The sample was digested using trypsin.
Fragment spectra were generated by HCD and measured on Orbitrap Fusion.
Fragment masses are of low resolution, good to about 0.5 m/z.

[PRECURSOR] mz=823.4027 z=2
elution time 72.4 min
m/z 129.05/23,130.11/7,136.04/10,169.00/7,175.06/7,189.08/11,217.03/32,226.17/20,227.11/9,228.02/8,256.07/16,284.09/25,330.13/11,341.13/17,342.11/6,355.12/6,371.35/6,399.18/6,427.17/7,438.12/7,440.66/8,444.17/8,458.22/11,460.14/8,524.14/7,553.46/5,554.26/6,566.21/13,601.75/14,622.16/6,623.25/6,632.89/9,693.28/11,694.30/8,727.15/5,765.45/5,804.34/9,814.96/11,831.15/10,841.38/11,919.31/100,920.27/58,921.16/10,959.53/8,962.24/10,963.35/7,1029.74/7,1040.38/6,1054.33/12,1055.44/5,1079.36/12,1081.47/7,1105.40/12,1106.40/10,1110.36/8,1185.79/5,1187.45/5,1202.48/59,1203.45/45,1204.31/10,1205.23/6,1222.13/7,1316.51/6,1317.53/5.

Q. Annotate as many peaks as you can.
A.
175.06,y1+
693.28,y5+
919.31,y7+
460.14,y7++
1105.40,y8+
1202.48,y9+
601.75,y9++
1316.51,y10+
217.03,b2+
330.13,b3+
444.17,b4+
727.15,b6+
399.18,y3-H2O+
804.34,y6-H2O+
427.17,b4-NH3+
524.14,b5-NH3+
189.08,a2+
136.04,imm Y
920.27,y7+ iso1
1106.40,y8+ iso1
1203.45,y9+ iso1
1317.53,y10+ iso1

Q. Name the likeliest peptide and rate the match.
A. SELNPWPEYINQR [99%]

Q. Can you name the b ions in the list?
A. b2, b3, b4 and b6.

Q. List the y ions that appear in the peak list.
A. y1, y5, y7, y8, y9 and y10.